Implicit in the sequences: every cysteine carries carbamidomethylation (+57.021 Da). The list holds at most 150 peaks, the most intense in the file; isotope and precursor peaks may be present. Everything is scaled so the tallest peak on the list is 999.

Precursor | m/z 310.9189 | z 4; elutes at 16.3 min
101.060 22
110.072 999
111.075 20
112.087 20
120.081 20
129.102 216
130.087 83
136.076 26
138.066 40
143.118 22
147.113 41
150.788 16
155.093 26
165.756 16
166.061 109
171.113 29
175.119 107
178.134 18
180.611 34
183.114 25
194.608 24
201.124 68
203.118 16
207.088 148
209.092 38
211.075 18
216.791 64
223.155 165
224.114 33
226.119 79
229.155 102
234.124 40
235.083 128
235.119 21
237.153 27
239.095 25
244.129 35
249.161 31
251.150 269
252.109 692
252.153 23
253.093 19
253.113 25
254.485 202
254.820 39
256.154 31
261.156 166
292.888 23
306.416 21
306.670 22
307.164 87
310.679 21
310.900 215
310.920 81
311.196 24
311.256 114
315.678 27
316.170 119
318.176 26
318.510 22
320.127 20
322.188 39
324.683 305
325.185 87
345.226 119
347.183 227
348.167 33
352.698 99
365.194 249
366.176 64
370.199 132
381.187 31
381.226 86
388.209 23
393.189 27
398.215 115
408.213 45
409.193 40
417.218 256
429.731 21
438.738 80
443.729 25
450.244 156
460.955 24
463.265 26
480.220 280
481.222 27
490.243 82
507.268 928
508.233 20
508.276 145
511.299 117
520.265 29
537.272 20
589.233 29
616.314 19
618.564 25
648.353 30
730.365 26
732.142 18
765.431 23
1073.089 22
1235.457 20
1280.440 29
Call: HNLDLHIHNK (confident)
Precursor error: -0.6 ppm | Protein's organism: Homo sapiens
Interpreted peaks: 147.113 -> y1 +K; 261.156 -> y2 +N; 398.215 -> y3 +H; 511.299 -> y4 +I; 256.154 -> y4^2+; 648.353 -> y5 +H; 324.683 -> y5^2+; 216.791 -> y5^3+; 381.226 -> y6^2+ +L; 254.485 -> y6^3+; 438.738 -> y7^2+ +D; 252.109 -> b2 +HN; 365.194 -> b3 +L; 480.220 -> b4 +D; 730.365 -> b6 +LH; 244.129 -> b6^3+; 129.102 -> y1-H2O; 130.087 -> y1-NH3; 381.187 -> y3-NH3; 316.170 -> y5-NH3^2+; 429.731 -> y7-H2O^2+; 235.083 -> b2-NH3; 347.183 -> b3-H2O; 348.167 -> b3-NH3; 224.114 -> a2; 306.416 -> precursor-H2O^4+; 310.920 -> precursor^4+; 223.155 -> internal-LH-CO; 251.150 -> internal-LH; 366.176 -> internal-DLH; 388.209 -> internal-HIH; 110.072 -> immonium H; 111.075 -> immonium H M+1; 252.153 -> internal-LH M+1; 253.113 -> b2 M+1; 254.820 -> y6^3+ M+1; 306.670 -> precursor-H2O^4+ M+1; 325.185 -> y5^2+ M+1; 481.222 -> b4 M+1

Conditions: The specimen is from Homo sapiens. The sample: strain: U2OS; material: cells; method: Q Exactive HF; fraction: F3. Cleavage enzyme: trypsin. The fragmentation method was HCD.